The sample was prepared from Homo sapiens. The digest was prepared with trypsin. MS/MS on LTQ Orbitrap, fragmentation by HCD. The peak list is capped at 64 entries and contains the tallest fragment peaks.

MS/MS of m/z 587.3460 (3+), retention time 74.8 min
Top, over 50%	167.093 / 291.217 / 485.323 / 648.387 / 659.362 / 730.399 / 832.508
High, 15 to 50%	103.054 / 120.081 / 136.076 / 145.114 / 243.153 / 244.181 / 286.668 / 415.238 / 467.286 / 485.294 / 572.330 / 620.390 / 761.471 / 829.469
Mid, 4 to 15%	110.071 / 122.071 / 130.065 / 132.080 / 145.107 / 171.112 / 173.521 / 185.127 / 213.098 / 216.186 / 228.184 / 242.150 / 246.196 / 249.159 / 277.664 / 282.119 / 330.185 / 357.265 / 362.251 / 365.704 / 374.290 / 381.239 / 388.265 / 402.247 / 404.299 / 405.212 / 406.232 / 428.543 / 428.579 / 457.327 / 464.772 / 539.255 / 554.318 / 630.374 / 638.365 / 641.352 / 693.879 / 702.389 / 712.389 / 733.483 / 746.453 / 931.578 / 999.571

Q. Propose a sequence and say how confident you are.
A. {"(itraq4)-VIQYLAVVASSH(cam)K(itraq4)": "90%"}

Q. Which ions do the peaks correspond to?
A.
291.217  y_1
485.294  y_2
243.153  y_2++
572.330  y_3
286.668  y_3++
659.362  y_4
330.185  y_4++
730.399  y_5
365.704  y_5++
829.469  y_6
415.238  y_6++
464.772  y_7++
999.571  y_8
638.365  y_10++
702.389  y_11++
244.181  b_1
357.265  b_2
485.323  b_3
648.387  b_4
761.471  b_5
832.508  b_6
931.578  b_7
467.286  y_2-H2O
554.318  y_3-H2O
277.664  y_3-H2O++
641.352  y_4-H2O
712.389  y_5-H2O
406.232  y_6-H2O++
693.879  y_11-NH3++
630.374  b_4-H2O
216.186  a_1
457.327  a_3
620.390  a_4
171.112  int(AV)
185.127  int(LA)
242.150  int(IQ)
282.119  int(SH(cam))
405.212  int(IQY)
110.071  H immonium
136.076  Y immonium

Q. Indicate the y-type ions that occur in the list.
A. y1, y2, y3, y4, y5, y6, y7, y8, y10 and y11.

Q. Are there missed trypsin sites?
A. Zero.

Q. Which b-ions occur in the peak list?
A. b1, b2, b3, b4, b5, b6 and b7.

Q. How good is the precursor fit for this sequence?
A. -4.2 ppm, based on a calculated m/z of 587.3485.